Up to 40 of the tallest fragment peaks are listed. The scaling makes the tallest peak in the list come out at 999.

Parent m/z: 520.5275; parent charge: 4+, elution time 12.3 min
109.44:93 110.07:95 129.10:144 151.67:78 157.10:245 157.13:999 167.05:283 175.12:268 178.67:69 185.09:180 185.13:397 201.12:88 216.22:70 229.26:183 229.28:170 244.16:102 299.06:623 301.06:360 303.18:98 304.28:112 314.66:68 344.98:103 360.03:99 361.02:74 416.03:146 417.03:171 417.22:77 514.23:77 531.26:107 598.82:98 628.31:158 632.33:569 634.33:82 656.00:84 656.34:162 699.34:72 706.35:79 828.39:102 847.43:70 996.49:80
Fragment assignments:
| m/z | ion |
|---|---|
| 110.07 | immonium H |
| 157.10 | internal PS-CO |
| 157.13 | a2 |
| 175.12 | y1 |
| 185.09 | internal PS |
| 185.13 | b2 |
| 303.18 | y3 |
| 314.66 | y6^2+ |
| 417.22 | y4 |
| 514.23 | y5-NH3 |
| 531.26 | y5 |
| 628.31 | y6 |
| 632.33 | y18^3+ |
| 656.00 | y19^3+ |
| 656.34 | y19^3+ isotope |
| 699.34 | y7 |
| 828.39 | y8 |
| 847.43 | y16-NH3^2+ |
| 996.49 | y10 |
Best match: LAPSPARPRHPAEAPNNGAR (0.99)
Elemental formula: C88H143N33O26 | Theoretical neutral mass: 2078.0882 Da | Mass error: -3.5 ppm | Explained intensity: 55% | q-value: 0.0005 | Protein match: Insulin receptor substrate 4 (IRS4, O14654) | Taxon: Homo sapiens | Neutral mass: 2078.081 Da | Order not fixed by the main ion series: P3-H10, P11-A12, G18-A19

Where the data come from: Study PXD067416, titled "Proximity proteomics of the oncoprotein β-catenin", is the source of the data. Sampled organism(s): Homo sapiens. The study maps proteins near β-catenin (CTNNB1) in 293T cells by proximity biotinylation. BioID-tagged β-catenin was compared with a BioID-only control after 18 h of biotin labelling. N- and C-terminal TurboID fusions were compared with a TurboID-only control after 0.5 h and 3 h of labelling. The sample: strain: HEK293T; material: cells, streptavidin pull-down of biotinylated proteins; treatment: biotin; dose: 500 µM biotin; time: 3 h biotin labelling; medium: DMEM with 10% fetal bovine serum. Digestion: trypsin. How were the spectra acquired? On LTQ Orbitrap Velos, using HCD.